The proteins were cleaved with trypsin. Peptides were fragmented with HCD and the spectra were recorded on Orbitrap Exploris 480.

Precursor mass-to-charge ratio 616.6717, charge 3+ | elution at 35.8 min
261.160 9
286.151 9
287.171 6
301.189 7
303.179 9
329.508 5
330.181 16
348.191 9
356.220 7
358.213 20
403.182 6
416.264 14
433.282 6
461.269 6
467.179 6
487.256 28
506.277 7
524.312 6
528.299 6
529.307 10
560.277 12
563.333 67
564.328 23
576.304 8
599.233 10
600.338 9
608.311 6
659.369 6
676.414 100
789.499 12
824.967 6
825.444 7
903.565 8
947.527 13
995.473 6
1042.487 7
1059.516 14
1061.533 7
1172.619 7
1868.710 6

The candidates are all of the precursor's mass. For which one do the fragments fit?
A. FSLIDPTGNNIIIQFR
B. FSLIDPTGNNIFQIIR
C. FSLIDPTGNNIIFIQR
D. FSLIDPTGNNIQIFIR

Answer: C, FSLIDPTGNNIIFIQR. Tally of matched b and y ions: 7 for A, 6 for B, 9 for C and 6 for D.

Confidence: 99%
Interpreted peaks:
y2: 303.179
y3: 416.264
y4: 563.333
y5: 676.414
y6: 789.499
b3: 348.191
b4: 461.269
b5: 576.304
b10: 1059.516
y2-NH3: 286.151
b3-H2O: 330.181
b10-NH3: 1042.487
a4: 433.282
IF internal: 261.160